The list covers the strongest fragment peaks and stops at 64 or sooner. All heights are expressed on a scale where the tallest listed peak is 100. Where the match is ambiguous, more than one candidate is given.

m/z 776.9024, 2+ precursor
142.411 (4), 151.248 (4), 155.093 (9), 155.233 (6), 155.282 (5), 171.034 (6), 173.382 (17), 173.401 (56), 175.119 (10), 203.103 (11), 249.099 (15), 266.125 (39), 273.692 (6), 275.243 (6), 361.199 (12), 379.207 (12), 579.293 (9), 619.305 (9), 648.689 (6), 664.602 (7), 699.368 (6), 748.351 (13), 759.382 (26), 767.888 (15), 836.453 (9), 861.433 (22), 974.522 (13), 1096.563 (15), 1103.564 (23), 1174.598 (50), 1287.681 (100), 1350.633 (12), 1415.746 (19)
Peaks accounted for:
* 175.119 = y1
* 249.099 = b2-NH3
* 266.125 = b2
* 361.199 = b3-H2O
* 379.207 = b3
* 579.293 = b5
* 619.305 = y5
* 699.368 = y12-H2O 2+
* 748.351 = y6
* 767.888 = prec-H2O 2+
* 861.433 = y7
* 974.522 = y8
* 1103.564 = y9
* 1174.598 = y10
* 1287.681 = y11
* 1415.746 = y12
Proposed peptide: HQLAEILEISEDR [confident, 99%]
Modifications: none
Chemical formula: C66H109N19O24
Monoisotopic mass: 1551.7893 Da
Error: +0.6 ppm
Backbone bonds with an ion: 9 of 12
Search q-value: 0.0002
Source protein: Acyl carrier protein (acpP1, A0A0D8FWQ1)
Location: 16-28
Species: Ferrimicrobium acidiphilum
Measured neutral mass: 1551.790 Da

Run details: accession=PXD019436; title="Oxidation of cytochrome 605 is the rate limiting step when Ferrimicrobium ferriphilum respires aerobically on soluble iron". In terms of species, the sample is from Ferrimicrobium acidiphilum DSM 19497. Recorded for this sample: run type: fraction series; strain: DSM 19497; material: cells; fraction: basic reverse phase fraction 07. The peptides come from proteins digested with trypsin. Data were collected with HCD fragmentation on Orbitrap Fusion.